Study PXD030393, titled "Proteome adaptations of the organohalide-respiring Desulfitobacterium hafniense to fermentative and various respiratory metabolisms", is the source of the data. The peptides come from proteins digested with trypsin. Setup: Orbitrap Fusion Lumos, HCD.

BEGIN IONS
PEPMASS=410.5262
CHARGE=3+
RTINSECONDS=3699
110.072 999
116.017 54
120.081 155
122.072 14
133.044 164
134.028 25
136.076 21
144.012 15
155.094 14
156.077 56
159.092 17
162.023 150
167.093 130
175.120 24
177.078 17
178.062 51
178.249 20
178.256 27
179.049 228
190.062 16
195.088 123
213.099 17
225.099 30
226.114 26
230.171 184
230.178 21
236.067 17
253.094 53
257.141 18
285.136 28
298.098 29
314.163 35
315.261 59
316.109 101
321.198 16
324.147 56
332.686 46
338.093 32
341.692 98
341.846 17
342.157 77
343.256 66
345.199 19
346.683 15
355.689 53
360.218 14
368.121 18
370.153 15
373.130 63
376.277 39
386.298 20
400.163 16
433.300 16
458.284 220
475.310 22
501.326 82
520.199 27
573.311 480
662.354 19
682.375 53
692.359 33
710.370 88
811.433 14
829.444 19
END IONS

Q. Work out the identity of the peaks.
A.
- 179.049: y1 +C[Carbamidomethyl]
- 316.109: y2 +H
- 373.130: y3 +G
- 520.199: y4 +F
- 343.256: b1 +[TMT6plex]-I
- 458.284: b2 +D
- 573.311: b3 +D
- 710.370: b4 +H
- 355.689: b4^2
- 298.098: y2-H2O
- 692.359: b4-H2O
- 346.683: b4-H2O^2
- 315.261: a1
- 682.375: a4
- 167.093: internal GH-CO
- 195.088: internal GH
- 225.099: internal DH-CO
- 253.094: internal DH
- 257.141: internal HF-CO
- 285.136: internal HF
- 342.157: internal HFG
- 368.121: internal DDH
- 400.163: internal DHF
- 110.072: Imm-H
- 120.081: Imm-F
- 133.044: Imm-C(cam)
- 230.171: whole tag

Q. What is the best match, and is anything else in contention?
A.
#1 [TMT6plex]-IDDHFGHC[Carbamidomethyl] | 0.99

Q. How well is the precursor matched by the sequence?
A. Calculated m/z: 410.5239; error: +5.7 ppm.